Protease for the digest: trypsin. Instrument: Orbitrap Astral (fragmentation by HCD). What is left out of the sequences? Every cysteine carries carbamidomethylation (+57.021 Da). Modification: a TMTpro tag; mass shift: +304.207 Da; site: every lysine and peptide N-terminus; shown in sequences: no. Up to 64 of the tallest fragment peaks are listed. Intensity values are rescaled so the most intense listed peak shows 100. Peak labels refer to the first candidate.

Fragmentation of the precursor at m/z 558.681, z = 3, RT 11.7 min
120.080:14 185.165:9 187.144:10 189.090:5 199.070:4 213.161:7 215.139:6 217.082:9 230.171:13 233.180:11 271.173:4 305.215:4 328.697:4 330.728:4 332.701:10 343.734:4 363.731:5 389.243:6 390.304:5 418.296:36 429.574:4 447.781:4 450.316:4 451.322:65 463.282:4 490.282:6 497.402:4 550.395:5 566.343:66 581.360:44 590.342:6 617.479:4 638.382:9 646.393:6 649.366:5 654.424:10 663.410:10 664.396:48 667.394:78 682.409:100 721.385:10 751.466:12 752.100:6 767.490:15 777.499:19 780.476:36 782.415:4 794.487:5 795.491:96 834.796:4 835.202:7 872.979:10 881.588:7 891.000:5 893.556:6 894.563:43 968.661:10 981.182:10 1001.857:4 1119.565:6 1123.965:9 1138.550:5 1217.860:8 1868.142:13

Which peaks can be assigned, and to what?
185.165 int(LV-CO), 187.144 int(TL-CO), 199.070 int(TD-H2O), 213.161 int(LV), 215.139 int(TL), 217.082 int(TD), 305.215 whole tag, 390.304 a_1, 418.296 b_1, 451.322 y_1, 566.343 y_2, 581.360 b_2, 664.396 b_3-H2O, 667.394 y_3, 682.409 b_3, 780.476 y_4, 795.491 b_4, 894.563 b_5

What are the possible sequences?
LYTLVITDK [0.99]

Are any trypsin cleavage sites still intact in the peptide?
No missed cleavages.

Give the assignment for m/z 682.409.
The m/z 682.409 peak is b_3, meaning the first 3 residues (LYT), charge 1+.

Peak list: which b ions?
b1, b2, b3, b4 and b5.

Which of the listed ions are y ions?
y1, y2, y3 and y4.